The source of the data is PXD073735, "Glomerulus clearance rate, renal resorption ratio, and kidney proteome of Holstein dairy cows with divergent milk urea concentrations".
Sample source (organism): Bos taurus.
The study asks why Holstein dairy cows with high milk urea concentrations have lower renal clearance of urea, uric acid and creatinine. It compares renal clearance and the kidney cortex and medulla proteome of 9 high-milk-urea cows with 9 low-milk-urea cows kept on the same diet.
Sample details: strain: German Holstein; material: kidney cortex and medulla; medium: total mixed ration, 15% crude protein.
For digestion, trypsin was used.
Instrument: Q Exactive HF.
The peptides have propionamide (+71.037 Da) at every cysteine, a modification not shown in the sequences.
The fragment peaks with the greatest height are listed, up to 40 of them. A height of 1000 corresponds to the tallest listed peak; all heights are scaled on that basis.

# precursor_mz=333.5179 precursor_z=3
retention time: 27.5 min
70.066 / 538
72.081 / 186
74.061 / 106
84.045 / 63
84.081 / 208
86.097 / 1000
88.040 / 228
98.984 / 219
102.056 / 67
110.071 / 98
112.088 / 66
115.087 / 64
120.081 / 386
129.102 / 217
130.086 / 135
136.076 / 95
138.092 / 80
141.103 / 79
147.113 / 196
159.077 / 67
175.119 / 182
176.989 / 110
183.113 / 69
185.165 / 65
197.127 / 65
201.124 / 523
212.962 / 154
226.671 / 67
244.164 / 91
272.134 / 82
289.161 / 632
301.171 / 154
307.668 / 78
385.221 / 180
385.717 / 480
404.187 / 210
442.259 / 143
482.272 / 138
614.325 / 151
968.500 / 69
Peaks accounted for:
y1 +R: 175.119
y2 +N: 289.161
y3 +D: 404.187
y5 +PL: 614.325
y5^2+: 307.668
y6^2+ +R: 385.717
y7^2+ +L: 442.259
b3 +DLR: 385.221
b4 +P: 482.272
y2-NH3: 272.134
a1: 88.040
a2: 201.124
imm. P: 70.066
imm. L/I: 86.097
imm. R-NH3: 112.088
Proposed sequence: DLRPLDNR 99%
Elemental formula: C41H71N15O14; Error: +1.4 ppm; Bond coverage: 7 of 7; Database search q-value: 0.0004; Order taken from the database: none